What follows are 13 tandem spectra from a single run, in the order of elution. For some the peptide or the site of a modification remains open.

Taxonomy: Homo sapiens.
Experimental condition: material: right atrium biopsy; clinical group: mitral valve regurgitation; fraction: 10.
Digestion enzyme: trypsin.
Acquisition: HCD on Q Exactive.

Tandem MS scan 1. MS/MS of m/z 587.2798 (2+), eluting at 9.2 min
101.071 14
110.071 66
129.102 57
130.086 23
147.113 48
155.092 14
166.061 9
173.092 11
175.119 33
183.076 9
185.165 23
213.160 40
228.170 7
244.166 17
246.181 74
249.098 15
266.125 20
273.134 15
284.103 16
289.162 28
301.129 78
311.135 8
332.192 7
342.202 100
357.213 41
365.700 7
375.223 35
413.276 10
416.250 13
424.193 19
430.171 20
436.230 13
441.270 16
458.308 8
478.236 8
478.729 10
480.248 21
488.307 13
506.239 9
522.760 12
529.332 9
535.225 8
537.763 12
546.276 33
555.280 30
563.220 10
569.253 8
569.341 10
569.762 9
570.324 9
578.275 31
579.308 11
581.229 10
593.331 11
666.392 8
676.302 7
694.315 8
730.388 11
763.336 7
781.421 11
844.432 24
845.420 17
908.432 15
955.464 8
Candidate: EAQN(deam)HISM(ox)VK [90%]; alternatively EAQ(deam)NHISM(ox)VK [5%]
Same sequence; the site is what is uncertain.
Cleavages seen: 7 of 9; Measured neutral mass: 1172.545 Da
Assigned peaks for the leading candidate:
147.11,y1
246.18,y2
480.25,y4
593.33,y5
730.39,y6
365.70,y6++
845.42,y7
522.76,y9++
581.23,b5
694.32,b6
129.10,y1-H2O
130.09,y1-NH3
228.17,y2-H2O
416.25,y4-CH4SO
529.33,y5-CH4SO
666.39,y6-CH4SO
781.42,y7-CH4SO
955.46,y8-H2O
478.24,y8-H2O++
478.73,y8-NH3++
183.08,b2-H2O
311.14,b3-H2O
563.22,b5-H2O
676.30,b6-H2O
763.34,b7-H2O
173.09,a2
555.28,precursor-CH4SO++
578.28,precursor-H2O++
101.07,immonium Q
110.07,immonium H

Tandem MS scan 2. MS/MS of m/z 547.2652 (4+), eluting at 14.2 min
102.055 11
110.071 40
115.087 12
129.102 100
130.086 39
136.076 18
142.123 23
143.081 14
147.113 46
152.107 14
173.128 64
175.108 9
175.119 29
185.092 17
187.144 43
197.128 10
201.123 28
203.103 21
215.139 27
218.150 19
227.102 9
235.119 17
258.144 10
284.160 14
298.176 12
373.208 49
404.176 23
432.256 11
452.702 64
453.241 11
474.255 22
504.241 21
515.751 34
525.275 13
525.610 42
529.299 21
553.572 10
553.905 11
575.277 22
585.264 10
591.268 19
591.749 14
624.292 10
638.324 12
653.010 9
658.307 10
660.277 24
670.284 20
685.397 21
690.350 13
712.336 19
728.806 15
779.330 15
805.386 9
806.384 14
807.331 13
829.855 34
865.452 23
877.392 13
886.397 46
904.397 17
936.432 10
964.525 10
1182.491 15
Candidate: LTTVLTTHHHW(diox)DHAGGNEK [85%]
Cleavages seen: 12 of 18; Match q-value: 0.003; Measured neutral mass: 2185.032 Da
Assigned peaks:
147.11,y1
504.24,y5
575.28,y6
712.34,y7
1182.49,y10
591.75,y10++
660.28,y11++
728.81,y12++
779.33,y13++
829.86,y14++
553.57,y14+++
886.40,y15++
591.27,y15+++
624.29,y16+++
215.14,b2
806.38,b13++
129.10,y1-H2O
130.09,y1-NH3
258.14,y2-H2O
877.39,y15-H2O++
197.13,b2-H2O
298.18,b3-H2O
187.14,a2
102.06,immonium E
110.07,immonium H
553.91,y14+++ 13C

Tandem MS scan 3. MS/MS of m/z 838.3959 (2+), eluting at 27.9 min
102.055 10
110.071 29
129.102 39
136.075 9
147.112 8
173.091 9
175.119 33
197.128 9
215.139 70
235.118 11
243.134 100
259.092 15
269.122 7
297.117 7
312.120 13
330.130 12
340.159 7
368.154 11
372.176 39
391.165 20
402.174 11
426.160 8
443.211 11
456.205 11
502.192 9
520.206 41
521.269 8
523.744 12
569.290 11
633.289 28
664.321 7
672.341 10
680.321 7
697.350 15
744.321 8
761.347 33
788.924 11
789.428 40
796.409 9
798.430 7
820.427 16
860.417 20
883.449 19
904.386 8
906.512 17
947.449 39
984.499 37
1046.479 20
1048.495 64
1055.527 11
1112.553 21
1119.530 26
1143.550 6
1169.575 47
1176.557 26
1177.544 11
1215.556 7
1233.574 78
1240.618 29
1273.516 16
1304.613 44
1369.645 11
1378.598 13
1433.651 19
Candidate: LEEAGGATSVQIEM(ox)N(-nh3)K [75%]
Measured neutral mass: 1674.777 Da
Assigned peaks:
147.11,y1
391.17,y3
520.21,y4
633.29,y5
761.35,y6
860.42,y7
947.45,y8
1048.50,y9
1119.53,y10
1176.56,y11
1233.57,y12
1304.61,y13
1433.65,y14
243.13,b2
372.18,b3
443.21,b4
129.10,y1-H2O
456.21,y4-CH4SO
502.19,y4-H2O
569.29,y5-CH4SO
697.35,y6-CH4SO
744.32,y6-NH3
883.45,y8-CH4SO
984.50,y9-CH4SO
1055.53,y10-CH4SO
1112.55,y11-CH4SO
1169.58,y12-CH4SO
1215.56,y12-H2O
1240.62,y13-CH4SO
215.14,a2
173.09,internal AT
259.09,internal EE
312.12,internal EEA-H2O
330.13,internal EEA
102.06,immonium E

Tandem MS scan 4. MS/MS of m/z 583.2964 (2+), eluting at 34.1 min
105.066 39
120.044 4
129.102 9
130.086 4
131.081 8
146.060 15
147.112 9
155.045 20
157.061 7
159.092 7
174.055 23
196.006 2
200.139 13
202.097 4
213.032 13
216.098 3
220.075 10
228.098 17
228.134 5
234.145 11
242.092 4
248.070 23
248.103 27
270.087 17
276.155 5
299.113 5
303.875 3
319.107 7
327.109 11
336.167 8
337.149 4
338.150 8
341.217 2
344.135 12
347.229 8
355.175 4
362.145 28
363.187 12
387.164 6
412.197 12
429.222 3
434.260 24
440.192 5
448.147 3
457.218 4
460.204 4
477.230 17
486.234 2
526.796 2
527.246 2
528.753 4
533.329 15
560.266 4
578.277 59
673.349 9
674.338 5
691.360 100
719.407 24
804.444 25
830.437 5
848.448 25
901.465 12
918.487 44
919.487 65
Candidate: GW(kyn)NILTNSEK [90%]
Cleavages seen: 8 of 9; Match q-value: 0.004; Measured neutral mass: 1164.578 Da
Assigned peaks:
147.11,y1
276.16,y2
363.19,y3
477.23,y4
578.28,y5
691.36,y6
804.44,y7
918.49,y8
248.10,b2
362.15,b3
129.10,y1-H2O
130.09,y1-NH3
460.20,y4-NH3
560.27,y5-H2O
673.35,y6-H2O
674.34,y6-NH3
901.47,y8-NH3
344.14,b3-H2O
457.22,b4-H2O
200.14,internal NI-CO
216.10,internal TN
228.13,internal NI
341.22,internal NIL
159.09,immonium W

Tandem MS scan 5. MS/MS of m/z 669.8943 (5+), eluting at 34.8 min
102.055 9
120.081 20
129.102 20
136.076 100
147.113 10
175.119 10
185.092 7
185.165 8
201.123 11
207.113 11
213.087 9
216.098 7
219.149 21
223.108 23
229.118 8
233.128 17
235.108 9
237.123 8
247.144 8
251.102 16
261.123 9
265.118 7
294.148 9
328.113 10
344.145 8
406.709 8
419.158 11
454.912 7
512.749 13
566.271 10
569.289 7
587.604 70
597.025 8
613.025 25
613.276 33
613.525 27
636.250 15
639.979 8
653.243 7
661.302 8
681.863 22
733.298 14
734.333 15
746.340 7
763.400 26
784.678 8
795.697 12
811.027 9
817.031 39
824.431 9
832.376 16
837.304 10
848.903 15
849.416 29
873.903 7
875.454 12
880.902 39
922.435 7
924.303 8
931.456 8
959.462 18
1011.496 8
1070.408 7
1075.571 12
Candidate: VEDYEPYPDDGM(ox)GYGDYPKLPDRSQHER selected as M+1 [85%]; alternatively VEDYEPYP(ox)DDGMGYGDYPKLPDRSQHER selected as M+1 [5%]; alternatively VEDYEP(ox)YPDDGMGYGDYPKLPDRSQHER selected as M+1 [5%]
Same sequence; the site is what is uncertain.
Cleavages seen: 14 of 27; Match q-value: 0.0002; Measured neutral mass: 3344.435 Da (M+1 peak)
Assigned peaks for the leading candidate:
175.12,y1
406.71,y6++
512.75,y8++
681.86,y11++
454.91,y11+++
763.40,y12++
849.42,y14++
959.46,y16++
639.98,y16+++
746.34,y19+++
784.68,y20+++
817.03,y21+++
229.12,b2
344.15,b3
636.25,b5
733.30,b6
922.44,y15-NH3++
201.12,a2
328.11,internal PDD
102.06,immonium E
136.08,immonium Y

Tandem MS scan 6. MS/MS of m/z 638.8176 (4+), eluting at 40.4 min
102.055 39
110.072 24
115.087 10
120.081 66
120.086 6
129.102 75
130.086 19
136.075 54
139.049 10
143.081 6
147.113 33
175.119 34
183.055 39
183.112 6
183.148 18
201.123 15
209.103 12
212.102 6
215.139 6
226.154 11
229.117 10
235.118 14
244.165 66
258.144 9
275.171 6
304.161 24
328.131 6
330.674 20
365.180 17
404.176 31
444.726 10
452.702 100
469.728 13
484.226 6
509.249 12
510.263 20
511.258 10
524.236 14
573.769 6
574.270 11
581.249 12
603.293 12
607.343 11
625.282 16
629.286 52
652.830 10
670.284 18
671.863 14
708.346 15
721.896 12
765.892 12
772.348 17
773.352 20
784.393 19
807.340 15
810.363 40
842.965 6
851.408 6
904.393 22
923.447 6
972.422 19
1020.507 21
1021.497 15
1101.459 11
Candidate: EGGPLPNC(cam)FTTPLRQAWTTM(ox)EK selected as M+2 [55%]
Measured neutral mass: 2551.241 Da (M+2 peak)
Assigned peaks:
147.11,y1
212.10,y3++
524.24,y4
625.28,y5
972.42,b9
129.10,y1-H2O
130.09,y1-NH3
258.14,y2-H2O
807.34,b8-H2O
102.06,a1
120.08,immonium F

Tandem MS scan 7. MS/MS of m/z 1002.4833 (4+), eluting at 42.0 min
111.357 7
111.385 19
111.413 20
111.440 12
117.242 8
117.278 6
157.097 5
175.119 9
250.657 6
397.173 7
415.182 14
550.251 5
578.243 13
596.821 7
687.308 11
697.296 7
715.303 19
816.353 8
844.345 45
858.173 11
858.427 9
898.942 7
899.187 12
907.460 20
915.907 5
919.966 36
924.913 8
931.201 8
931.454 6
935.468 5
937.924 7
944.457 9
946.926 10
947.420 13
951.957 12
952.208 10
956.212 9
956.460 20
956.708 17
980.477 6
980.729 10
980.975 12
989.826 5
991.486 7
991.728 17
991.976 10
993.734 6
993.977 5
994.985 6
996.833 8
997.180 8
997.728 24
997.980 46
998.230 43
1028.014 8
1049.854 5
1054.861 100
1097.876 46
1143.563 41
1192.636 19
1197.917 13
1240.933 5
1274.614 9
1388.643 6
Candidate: SPTEYHEPVYANPFYRPTTPQRETVTPGPNFQER selected as M+1 [75%]; alternatively SPTEYHEPVYAN(deam)PFYRPTTPQRETVTPGPNFQER [15%]
Deamidation and a 13C precursor both add about 1 Da.
Measured neutral mass: 4005.904 Da (M+1 peak)
Assigned peaks for the leading candidate:
175.12,y1
944.46,y8
1028.01,y18++
1054.86,y27+++
1097.88,y28+++
1143.56,y29+++
1197.92,y30+++
1240.93,y31+++
1274.61,y32+++
956.21,y32++++
980.48,y33++++
415.18,b4
578.24,b5
715.30,b6
844.35,b7
919.97,y16-H2O++
397.17,b4-H2O
697.30,b6-H2O
157.10,a2
550.25,a5
687.31,a6
816.35,a7
997.73,precursor-H2O++++
997.98,precursor-NH3++++
956.46,y32++++ 13C
956.71,y32++++ 13C2
980.73,y33++++ 13C
980.98,y33++++ 13C2
998.23,precursor-NH3++++ 13C

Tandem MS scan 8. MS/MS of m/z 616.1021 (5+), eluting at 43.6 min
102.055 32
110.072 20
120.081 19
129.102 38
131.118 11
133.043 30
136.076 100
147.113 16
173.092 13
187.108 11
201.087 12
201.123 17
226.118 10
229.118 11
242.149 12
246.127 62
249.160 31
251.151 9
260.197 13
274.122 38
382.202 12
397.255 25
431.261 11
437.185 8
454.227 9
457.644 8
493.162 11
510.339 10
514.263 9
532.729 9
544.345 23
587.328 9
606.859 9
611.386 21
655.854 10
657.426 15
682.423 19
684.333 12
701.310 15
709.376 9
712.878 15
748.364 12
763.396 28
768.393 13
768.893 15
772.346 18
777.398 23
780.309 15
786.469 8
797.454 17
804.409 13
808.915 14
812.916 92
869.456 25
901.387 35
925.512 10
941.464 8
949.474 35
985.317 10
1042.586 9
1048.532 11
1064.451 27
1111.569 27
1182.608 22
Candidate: VDKNDEAEYIC(cam)IAENKAGEQDATIHLK selected as M+2 [99%]
Cleavages seen: 20 of 26; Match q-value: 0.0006; Measured neutral mass: 3075.474 Da (M+2 peak)
Assigned peaks:
147.11,y1
260.20,y2
397.26,y3
510.34,y4
611.39,y5
682.42,y6
797.45,y7
925.51,y8
1111.57,y10
1182.61,y11
655.85,y12++
712.88,y13++
777.40,y14++
812.92,y15++
869.46,y16++
949.47,y17++
701.31,b6
772.35,b7
901.39,b8
1064.45,b9
532.73,b9++
129.10,y1-H2O
804.41,y15-NH3++
187.11,a2
173.09,internal AT
201.09,internal EA
246.13,internal IC(cam)-CO
251.15,internal IH
274.12,internal IC(cam)
437.19,internal YIC(cam)
102.06,immonium E
110.07,immonium H
133.04,immonium C(cam)
136.08,immonium Y

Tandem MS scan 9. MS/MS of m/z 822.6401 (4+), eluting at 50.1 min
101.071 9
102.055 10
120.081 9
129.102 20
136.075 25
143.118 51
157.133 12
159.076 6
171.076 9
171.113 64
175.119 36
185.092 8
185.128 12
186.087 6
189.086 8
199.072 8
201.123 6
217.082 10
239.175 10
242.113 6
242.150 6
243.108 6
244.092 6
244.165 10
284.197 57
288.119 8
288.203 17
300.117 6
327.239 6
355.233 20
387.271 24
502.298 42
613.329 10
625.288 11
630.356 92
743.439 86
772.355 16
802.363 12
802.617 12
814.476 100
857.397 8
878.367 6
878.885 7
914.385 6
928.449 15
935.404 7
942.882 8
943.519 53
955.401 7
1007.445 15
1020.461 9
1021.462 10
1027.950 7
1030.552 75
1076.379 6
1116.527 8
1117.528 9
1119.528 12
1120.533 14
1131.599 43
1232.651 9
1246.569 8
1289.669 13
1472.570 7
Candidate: AVLASMDNENM(ox)HTPDIGGQGTTSEAIQDVIR selected as M+1 [60%]; alternatively AVLASM(ox)DNENMHTPDIGGQGTTSEAIQDVIR selected as M+1 [35%]
Same sequence; the site is what is uncertain.
Measured neutral mass: 3286.531 Da (M+1 peak)
Assigned peaks for the leading candidate:
175.12,y1
288.20,y2
387.27,y3
502.30,y4
630.36,y5
743.44,y6
814.48,y7
943.52,y8
1030.55,y9
1131.60,y10
1232.65,y11
1289.67,y12
171.11,b2
284.20,b3
355.23,b4
935.40,b18++
1027.95,b20++
613.33,y5-NH3
914.39,b9-NH3
143.12,a2
327.24,a4
157.13,internal LA-CO
159.08,internal AS
171.08,internal TS-H2O
185.13,internal LA
186.09,internal GQ
189.09,internal TS
199.07,internal SE-H2O
217.08,internal SE
242.15,internal IQ
243.11,internal GGQ
244.09,internal NE
288.12,internal SEA
101.07,immonium Q
102.06,immonium E

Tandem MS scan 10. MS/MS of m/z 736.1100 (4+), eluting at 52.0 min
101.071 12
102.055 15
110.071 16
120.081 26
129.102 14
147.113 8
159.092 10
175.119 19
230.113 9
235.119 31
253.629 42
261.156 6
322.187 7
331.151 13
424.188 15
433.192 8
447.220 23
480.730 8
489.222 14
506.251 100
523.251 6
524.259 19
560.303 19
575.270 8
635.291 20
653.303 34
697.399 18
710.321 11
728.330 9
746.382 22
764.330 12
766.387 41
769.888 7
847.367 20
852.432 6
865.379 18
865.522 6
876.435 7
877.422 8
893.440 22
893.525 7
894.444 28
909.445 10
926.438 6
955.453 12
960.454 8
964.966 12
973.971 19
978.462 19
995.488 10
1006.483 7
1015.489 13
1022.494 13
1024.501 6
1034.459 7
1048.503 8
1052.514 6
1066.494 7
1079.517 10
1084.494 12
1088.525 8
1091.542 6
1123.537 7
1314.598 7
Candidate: HPNGTQETILLNHTFNETQIEW(ox)FR [90%]
Cleavages seen: 15 of 23; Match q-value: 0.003; Measured neutral mass: 2940.411 Da
Assigned peaks:
175.12,y1
322.19,y2
524.26,y3
653.30,y4
766.39,y5
894.44,y6
995.49,y7
235.12,b2
635.29,b6
764.33,b7
865.38,b8
433.19,b8++
978.46,b9
1091.54,b10
852.43,b15++
909.45,b16++
973.97,b17++
1024.50,b18++
1088.53,b19++
506.25,y3-H2O
876.44,y6-H2O
877.42,y6-NH3
331.15,b3-H2O
489.22,b5-H2O
847.37,b8-H2O
424.19,b8-H2O++
960.45,b9-H2O
480.73,b9-H2O++
769.89,b14-H2O++
964.97,b17-H2O++
1015.49,b18-H2O++
1079.52,b19-H2O++
230.11,internal TQ
101.07,immonium Q
102.06,immonium E
110.07,immonium H
120.08,immonium F
159.09,immonium W

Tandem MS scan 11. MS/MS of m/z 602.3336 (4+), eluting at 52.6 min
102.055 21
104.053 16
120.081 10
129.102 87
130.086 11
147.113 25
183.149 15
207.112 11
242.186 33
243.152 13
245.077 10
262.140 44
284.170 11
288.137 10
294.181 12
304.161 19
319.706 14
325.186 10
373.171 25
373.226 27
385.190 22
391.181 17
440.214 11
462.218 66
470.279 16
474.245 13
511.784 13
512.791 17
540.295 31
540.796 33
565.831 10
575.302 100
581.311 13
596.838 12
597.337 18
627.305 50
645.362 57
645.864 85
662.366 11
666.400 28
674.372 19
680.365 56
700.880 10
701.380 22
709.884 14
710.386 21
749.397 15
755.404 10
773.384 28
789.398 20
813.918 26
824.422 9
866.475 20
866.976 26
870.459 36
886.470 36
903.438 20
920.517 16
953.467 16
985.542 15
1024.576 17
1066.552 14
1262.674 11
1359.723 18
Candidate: LKMPPVLEERVPINDVLAEDK selected as M+1 [99%]
Cleavages seen: 16 of 20; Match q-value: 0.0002; Measured neutral mass: 2405.305 Da (M+1 peak)
Assigned peaks:
147.11,y1
262.14,y2
391.18,y3
462.22,y4
575.30,y5
674.37,y6
789.40,y7
903.44,y8
749.40,y13++
813.92,y14++
870.46,y15++
242.19,b2
373.23,b3
470.28,b4
284.17,b5++
666.40,b6
597.34,b10++
866.48,b15++
129.10,y1-H2O
130.09,y1-NH3
373.17,y3-H2O
294.18,internal PPV
325.19,internal PIN
440.21,internal PIND
102.06,immonium E
104.05,immonium M
866.98,b15++ 13C

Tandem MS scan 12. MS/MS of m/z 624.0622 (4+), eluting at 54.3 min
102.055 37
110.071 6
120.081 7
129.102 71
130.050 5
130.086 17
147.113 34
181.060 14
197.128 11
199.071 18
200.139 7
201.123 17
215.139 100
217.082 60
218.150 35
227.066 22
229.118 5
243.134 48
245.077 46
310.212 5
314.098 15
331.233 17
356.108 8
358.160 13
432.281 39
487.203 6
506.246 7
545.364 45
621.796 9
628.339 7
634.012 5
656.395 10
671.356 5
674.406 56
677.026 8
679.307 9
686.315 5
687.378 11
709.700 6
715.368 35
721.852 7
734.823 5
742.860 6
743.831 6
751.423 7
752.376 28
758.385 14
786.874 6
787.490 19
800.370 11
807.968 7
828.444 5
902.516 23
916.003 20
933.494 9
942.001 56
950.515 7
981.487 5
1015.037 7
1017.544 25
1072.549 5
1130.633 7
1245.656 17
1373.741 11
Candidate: LEDEC(cam)TELKKDIDDLELTLAK selected as M+2 [90%]
Cleavages seen: 17 of 20; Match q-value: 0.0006; Measured neutral mass: 2492.220 Da (M+2 peak)
Assigned peaks:
147.11,y1
218.15,y2
331.23,y3
432.28,y4
545.36,y5
674.41,y6
787.49,y7
902.52,y8
1017.54,y9
1130.63,y10
1245.66,y11
1373.74,y12
687.38,y12++
751.42,y13++
807.97,y14++
243.13,b2
358.16,b3
487.20,b4
129.10,y1-H2O
130.09,y1-NH3
200.14,y2-H2O
201.12,y2-NH3
656.40,y6-H2O
215.14,a2
217.08,internal ED-CO
227.07,internal ED-H2O
229.12,internal DI
245.08,internal ED
102.06,immonium E

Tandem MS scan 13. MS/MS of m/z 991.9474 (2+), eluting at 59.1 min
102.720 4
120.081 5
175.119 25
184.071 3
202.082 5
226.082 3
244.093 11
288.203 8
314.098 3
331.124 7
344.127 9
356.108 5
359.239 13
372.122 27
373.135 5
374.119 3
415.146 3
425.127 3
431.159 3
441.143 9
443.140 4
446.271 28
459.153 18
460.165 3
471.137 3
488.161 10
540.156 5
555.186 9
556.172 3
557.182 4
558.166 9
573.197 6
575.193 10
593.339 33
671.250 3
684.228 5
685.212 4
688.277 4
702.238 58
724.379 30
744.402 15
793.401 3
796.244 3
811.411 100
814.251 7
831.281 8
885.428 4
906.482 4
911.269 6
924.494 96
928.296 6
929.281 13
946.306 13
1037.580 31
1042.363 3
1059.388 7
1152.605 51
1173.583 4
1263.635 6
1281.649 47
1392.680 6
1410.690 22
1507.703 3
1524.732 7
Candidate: C(pyrocam)DLSNEEDILSMFSAIR [70%]
Measured neutral mass: 1981.880 Da
Assigned peaks:
175.12,y1
288.20,y2
359.24,y3
446.27,y4
593.34,y5
724.38,y6
811.41,y7
924.49,y8
1037.58,y9
1152.61,y10
1281.65,y11
1410.69,y12
1524.73,y13
372.12,b3
459.15,b4
573.20,b5
702.24,b6
831.28,b7
946.31,b8
1059.39,b9
793.40,y7-H2O
906.48,y8-H2O
1263.64,y11-H2O
1392.68,y12-H2O
1507.70,y13-NH3
441.14,b4-H2O
555.19,b5-H2O
556.17,b5-NH3
684.23,b6-H2O
685.21,b6-NH3
814.25,b7-NH3
928.30,b8-H2O
929.28,b8-NH3
1042.36,b9-NH3
344.13,a3
431.16,a4
184.07,internal SN-H2O
202.08,internal SN
226.08,internal NE-H2O
244.09,internal NE
331.12,internal SNE
356.11,internal EED-H2O
373.14,internal NEE
374.12,internal EED
460.17,internal SNEE
488.16,internal NEED
120.08,immonium F